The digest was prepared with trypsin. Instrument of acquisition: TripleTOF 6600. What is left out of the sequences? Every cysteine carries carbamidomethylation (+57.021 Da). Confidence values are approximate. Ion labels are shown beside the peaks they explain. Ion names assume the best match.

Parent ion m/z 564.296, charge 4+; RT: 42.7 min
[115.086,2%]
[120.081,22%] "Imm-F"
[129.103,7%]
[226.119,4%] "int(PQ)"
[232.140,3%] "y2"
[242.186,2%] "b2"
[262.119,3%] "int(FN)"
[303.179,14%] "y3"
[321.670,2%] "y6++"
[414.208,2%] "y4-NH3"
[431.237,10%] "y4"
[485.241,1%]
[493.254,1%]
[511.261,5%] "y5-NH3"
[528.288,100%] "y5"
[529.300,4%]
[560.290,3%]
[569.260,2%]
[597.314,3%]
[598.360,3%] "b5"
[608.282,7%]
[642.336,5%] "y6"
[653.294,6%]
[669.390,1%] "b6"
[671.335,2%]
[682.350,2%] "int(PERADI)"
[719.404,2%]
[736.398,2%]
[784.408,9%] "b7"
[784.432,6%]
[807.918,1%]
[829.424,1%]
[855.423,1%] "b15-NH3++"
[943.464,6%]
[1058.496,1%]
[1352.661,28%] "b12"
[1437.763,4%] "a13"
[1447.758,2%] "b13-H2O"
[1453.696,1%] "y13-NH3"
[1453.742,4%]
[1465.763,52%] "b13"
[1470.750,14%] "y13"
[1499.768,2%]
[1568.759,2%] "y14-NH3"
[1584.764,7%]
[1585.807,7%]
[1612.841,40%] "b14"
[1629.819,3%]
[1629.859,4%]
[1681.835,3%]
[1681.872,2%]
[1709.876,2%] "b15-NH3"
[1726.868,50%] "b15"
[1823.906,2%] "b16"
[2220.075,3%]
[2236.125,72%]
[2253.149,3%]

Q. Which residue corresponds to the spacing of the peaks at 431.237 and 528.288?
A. The spacing comes out at 97.051. That corresponds to proline (P), residue mass 97.053.

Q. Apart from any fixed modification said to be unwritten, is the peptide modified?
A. No, none.

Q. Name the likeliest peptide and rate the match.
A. IKENLADPERADIFNPQAGR
Estimated confidence: 98%

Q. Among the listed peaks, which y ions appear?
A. y2, y3, y4, y5, y6 and y13.

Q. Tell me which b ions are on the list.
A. b2, b5, b6, b7, b12, b13, b14, b15 and b16.

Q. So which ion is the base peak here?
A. m/z 528.288 = y5; the last 5 residues (PQAGR), charge 1+.

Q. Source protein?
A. Legumin A (LEGA, P09802), residues 335 to 354; number of other genes with the same peptide: 1.